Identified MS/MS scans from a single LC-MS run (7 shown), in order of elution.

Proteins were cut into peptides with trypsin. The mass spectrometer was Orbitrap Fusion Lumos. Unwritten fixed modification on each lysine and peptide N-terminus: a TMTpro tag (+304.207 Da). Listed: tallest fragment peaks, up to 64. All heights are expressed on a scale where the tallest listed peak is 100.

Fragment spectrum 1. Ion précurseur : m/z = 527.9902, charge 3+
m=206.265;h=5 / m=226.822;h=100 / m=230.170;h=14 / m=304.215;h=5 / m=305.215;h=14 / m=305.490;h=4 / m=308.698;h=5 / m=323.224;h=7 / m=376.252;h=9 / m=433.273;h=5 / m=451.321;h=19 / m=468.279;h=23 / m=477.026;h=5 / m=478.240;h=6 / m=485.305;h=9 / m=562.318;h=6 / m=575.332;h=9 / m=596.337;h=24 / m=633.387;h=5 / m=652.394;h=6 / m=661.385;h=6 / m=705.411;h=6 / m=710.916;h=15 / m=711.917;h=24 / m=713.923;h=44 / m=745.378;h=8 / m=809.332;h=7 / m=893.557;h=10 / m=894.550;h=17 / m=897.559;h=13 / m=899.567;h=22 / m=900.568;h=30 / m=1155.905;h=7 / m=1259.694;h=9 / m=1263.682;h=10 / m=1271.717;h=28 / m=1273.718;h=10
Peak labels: [(451.32, "y1 +K"), (304.22, "y2(2+) +R"), (376.25, "b1 +A"), (433.27, "b2 +G"), (562.32, "b3 +E"), (661.39, "b4 +V"), (633.39, "a4"), (305.22, "tag ion")]
Best candidate: AGEVLSNRK - strong, 90%
Neutral mass: 1580.949 Da
Residues the ladder does not order: L5-N7

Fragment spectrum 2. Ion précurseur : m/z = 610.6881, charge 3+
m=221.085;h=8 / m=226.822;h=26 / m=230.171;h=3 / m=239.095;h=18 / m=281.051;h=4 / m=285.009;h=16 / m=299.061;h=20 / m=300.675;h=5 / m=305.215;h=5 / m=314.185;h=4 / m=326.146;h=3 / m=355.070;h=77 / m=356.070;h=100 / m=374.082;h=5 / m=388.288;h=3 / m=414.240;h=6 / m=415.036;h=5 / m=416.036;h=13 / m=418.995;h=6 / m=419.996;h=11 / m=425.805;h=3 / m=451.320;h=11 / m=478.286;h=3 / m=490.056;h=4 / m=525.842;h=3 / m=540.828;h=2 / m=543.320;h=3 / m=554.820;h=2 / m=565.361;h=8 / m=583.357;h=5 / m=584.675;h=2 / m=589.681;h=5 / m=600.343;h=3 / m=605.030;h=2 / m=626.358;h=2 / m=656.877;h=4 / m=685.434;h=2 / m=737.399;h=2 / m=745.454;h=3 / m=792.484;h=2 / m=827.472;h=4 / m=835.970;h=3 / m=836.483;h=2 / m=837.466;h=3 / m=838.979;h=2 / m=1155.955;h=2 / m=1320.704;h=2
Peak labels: [(451.32, "y1 +K"), (565.36, "y2 +N"), (792.48, "y4 +NL"), (543.32, "b2 +TH"), (600.34, "b3 +G"), (300.68, "b3(2+)"), (827.47, "b5 +LN"), (414.24, "b5(2+)"), (305.22, "tag ion")]
Best candidate: THGLNPNNLNK - strong, 90%
Neutral mass: 1829.042 Da
Residues the ladder does not order: T1-H2, L4-N5, P6-N7, N8-L9

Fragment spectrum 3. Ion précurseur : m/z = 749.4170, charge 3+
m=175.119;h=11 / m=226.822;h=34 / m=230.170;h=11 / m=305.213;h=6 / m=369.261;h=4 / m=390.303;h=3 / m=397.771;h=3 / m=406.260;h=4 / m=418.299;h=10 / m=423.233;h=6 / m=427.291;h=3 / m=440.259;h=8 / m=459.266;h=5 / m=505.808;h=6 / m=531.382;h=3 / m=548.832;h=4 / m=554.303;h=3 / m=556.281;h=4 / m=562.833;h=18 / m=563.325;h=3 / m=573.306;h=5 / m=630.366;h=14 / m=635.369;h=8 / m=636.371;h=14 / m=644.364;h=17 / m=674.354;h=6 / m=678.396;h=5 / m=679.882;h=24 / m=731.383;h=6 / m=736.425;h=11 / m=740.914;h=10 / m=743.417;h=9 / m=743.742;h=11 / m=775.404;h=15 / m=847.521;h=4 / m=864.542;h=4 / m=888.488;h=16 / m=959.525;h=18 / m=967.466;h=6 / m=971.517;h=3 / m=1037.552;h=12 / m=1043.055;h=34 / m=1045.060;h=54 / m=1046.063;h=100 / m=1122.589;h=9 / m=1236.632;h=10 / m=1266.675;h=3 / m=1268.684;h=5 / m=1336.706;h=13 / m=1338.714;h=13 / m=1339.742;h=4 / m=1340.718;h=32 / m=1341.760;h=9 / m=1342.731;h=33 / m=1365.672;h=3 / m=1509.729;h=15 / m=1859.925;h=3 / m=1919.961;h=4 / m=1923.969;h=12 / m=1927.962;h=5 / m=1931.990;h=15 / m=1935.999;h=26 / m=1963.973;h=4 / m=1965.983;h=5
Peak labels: [(175.12, "y1 +R"), (459.27, "y4 +QGV"), (573.31, "y5 +N"), (674.35, "y6 +T"), (775.40, "y7 +T"), (888.49, "y8 +L"), (959.53, "y9 +A"), (1122.59, "y10 +Y"), (1236.63, "y11 +N"), (1365.67, "y12 +E"), (1509.73, "y14 +GS"), (369.26, "b1(2+) +K"), (397.77, "b2(2+) +G"), (505.81, "b4(2+) +SE"), (562.83, "b5(2+) +N"), (644.36, "b6(2+) +Y"), (679.88, "b7(2+) +A"), (736.43, "b8(2+) +L"), (556.28, "y5-17"), (864.54, "b3-17"), (743.42, "prec-18(3+)"), (743.74, "prec-17(3+)"), (305.21, "tag ion")]
Best candidate: KGSENYALTTNQGVR - very strong, 99%
Neutral mass: 2245.229 Da
Residues the ladder does not order: Q12-V14

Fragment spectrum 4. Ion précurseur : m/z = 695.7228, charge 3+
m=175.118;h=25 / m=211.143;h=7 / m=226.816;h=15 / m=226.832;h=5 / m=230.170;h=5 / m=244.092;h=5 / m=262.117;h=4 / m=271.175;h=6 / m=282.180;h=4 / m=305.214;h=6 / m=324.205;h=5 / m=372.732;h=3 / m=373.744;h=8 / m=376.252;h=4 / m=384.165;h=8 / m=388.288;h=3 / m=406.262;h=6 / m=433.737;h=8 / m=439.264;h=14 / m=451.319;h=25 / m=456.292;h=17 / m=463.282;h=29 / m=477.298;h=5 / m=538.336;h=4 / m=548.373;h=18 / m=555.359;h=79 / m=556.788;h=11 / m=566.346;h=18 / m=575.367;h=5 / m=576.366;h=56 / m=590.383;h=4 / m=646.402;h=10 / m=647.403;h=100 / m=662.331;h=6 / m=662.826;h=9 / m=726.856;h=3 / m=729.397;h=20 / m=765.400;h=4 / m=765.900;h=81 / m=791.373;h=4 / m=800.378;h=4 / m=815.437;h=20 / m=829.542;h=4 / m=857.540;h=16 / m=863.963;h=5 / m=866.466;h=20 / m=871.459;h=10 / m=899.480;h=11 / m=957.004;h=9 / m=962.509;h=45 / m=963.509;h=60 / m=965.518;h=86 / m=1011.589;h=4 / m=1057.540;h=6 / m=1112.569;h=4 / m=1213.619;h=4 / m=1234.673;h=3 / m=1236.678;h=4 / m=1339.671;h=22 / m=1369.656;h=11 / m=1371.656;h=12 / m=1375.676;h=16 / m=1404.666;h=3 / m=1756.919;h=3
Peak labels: [(175.12, "y1 +R"), (456.29, "y4 +PAL"), (555.36, "y5 +V"), (871.46, "y8 +SND"), (1057.54, "y9 +W"), (1339.67, "y12 +PGQ"), (376.25, "b1 +A"), (477.30, "b2 +T"), (590.38, "b3 +L"), (373.74, "b4(2+) +R"), (765.90, "b11(2+)"), (815.44, "b12(2+) +V"), (863.96, "b13(2+) +P"), (899.48, "b14(2+) +A"), (271.18, "y2-17"), (439.26, "y4-17"), (538.34, "y5-17"), (1011.59, "b7-17"), (282.18, "internal PAL"), (305.21, "tag ion")]
Best candidate: ATLRPGQWSNDVPALR - very strong, 99%
Neutral mass: 2084.147 Da
Residues the ladder does not order: P5-Q7, S9-D11

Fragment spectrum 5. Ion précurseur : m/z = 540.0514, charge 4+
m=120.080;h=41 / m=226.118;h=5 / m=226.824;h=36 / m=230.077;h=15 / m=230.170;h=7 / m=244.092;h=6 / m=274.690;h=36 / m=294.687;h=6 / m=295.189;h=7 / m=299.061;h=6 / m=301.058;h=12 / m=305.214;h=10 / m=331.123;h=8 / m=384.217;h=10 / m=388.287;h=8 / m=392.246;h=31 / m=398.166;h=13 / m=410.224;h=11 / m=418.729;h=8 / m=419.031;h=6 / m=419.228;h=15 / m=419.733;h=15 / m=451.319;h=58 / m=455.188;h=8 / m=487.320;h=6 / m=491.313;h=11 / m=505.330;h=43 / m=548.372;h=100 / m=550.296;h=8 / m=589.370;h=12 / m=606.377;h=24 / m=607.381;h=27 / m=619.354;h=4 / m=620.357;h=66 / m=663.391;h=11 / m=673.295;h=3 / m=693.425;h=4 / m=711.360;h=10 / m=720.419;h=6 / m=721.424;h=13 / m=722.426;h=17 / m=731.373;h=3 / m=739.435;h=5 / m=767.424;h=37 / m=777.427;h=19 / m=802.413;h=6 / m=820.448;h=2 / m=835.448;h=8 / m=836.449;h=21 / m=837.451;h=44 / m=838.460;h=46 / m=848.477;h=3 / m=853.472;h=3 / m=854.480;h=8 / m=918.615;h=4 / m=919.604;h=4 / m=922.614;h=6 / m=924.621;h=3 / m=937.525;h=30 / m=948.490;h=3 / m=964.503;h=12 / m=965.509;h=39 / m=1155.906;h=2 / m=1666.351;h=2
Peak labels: [(451.32, "y1 +K"), (548.37, "y2 +P"), (274.69, "y2(2+)"), (663.39, "y3 +D"), (848.48, "y5 +AN"), (392.25, "b1 +S"), (491.31, "b2 +V"), (620.36, "b3 +E"), (767.42, "b4 +F"), (838.46, "b5 +A"), (937.53, "b6 +V"), (820.45, "b5-18"), (226.12, "internal AGP"), (230.08, "internal ND"), (398.17, "internal PAND"), (120.08, "F immonium"), (305.21, "tag ion")]
Best candidate: SVEFAVFAGPANDPK - very strong, 99%
Neutral mass: 2156.176 Da
Residues the ladder does not order: F7-P10, A11-N12

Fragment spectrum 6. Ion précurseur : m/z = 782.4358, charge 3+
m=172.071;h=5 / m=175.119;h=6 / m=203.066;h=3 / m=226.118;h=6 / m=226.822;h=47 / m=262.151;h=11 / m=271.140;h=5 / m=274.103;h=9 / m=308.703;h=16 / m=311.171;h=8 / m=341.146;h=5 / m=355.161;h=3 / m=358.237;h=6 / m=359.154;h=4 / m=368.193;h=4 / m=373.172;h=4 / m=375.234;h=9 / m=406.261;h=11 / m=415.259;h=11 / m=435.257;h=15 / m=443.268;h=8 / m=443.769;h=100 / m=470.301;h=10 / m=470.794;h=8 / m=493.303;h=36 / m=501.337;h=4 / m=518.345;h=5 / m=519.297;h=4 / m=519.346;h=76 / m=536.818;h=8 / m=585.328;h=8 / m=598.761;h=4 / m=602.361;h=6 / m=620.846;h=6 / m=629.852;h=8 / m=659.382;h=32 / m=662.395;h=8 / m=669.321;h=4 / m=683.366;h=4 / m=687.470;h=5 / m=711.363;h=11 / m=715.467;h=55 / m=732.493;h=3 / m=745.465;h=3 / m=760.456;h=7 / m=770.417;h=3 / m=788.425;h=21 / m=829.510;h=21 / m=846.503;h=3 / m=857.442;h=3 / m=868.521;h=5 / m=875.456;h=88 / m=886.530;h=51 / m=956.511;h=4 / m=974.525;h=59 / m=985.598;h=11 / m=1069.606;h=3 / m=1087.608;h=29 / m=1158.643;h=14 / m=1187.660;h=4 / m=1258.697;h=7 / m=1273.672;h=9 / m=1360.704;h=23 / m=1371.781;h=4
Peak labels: [(175.12, "y1 +R"), (262.15, "y2 +S"), (375.23, "y3 +L"), (602.36, "y5 +NL"), (659.38, "y6 +G"), (788.43, "y7 +E"), (875.46, "y8 +S"), (974.53, "y9 +V"), (1087.61, "y10 +L"), (1158.64, "y11 +A"), (1273.67, "y12 +D"), (1360.70, "y13 +S"), (406.26, "b1 +T"), (519.35, "b2 +L"), (715.47, "b4 +PV"), (829.51, "b5 +N"), (886.53, "b6 +G"), (985.60, "b7 +V"), (1187.66, "b9 +SD"), (1258.70, "b10 +A"), (1371.78, "b11 +L"), (585.33, "y5-17"), (770.42, "y7-18"), (857.44, "y8-18"), (956.51, "y9-18"), (1069.61, "y10-18"), (501.34, "b2-18"), (868.52, "b6-18"), (687.47, "a4"), (172.07, "internal NG"), (203.07, "internal SD"), (271.14, "internal VNG"), (274.10, "internal SDA"), (311.17, "internal PVN"), (359.15, "internal GVSD"), (368.19, "internal PVNG"), (373.17, "internal VSDA")]
Best candidate: TLPVNGVSDALVSEGNLLSR - very strong, 99%
Neutral mass: 2344.286 Da
Residues the ladder does not order: P3-V4, N16-L17

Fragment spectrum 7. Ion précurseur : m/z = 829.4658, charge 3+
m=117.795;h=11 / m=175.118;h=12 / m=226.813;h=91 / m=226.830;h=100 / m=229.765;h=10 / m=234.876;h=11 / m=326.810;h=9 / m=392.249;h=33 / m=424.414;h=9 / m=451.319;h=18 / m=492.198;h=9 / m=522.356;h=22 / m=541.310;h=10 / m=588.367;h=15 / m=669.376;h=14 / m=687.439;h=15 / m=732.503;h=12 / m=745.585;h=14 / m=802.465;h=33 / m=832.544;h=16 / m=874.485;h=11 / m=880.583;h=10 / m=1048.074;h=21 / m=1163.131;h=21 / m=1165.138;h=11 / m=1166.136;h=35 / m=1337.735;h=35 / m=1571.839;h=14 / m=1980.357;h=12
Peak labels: [(175.12, "y1 +R"), (1337.74, "y8"), (669.38, "y8(2+)"), (1571.84, "y10 +SF"), (1048.07, "y15(2+)"), (392.25, "b1 +S"), (588.37, "b3 +PV"), (687.44, "b4 +V"), (802.47, "b5 +D")]
Best candidate: SPVVDISFPEIEKFDR - strong, 90%
Neutral mass: 2485.376 Da
Residues the ladder does not order: P2-V3, S7-F8, P9-D15